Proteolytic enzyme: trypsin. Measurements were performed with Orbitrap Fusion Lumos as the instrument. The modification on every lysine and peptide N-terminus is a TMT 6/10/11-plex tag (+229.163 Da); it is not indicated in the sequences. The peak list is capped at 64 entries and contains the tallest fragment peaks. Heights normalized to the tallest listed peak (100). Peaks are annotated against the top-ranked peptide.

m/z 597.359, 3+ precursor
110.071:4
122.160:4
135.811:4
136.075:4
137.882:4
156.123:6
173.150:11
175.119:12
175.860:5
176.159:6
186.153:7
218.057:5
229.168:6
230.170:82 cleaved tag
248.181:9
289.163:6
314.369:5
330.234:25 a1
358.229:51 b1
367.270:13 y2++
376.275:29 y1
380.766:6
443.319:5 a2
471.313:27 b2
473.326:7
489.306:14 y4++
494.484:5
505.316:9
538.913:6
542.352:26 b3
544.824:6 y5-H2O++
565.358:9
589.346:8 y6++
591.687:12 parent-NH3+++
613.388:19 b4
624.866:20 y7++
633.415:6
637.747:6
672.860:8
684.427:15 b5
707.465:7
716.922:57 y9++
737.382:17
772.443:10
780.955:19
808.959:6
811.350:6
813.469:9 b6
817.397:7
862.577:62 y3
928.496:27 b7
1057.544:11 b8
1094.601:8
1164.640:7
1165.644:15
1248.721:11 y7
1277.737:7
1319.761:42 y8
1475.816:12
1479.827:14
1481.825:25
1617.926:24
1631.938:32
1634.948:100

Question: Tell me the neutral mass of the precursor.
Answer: 1789.055 Da, obtained as 3 × (m/z − 1.00728).

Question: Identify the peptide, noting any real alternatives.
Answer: QLAAAEDEKK
Certainty: secure, 99%
Next best: none in contention

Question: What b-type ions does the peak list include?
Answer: b1, b2, b3, b4, b5, b6, b7 and b8.

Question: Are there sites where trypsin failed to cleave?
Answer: 1 altogether: after K9.

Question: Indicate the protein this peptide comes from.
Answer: BICD cargo adaptor 1 (BICD1, A0A8C0TW54), residues 765 to 774; the same sequence is also encoded elsewhere (other genes: 1).

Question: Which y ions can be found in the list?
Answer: y1, y2, y3, y4, y6, y7, y8 and y9.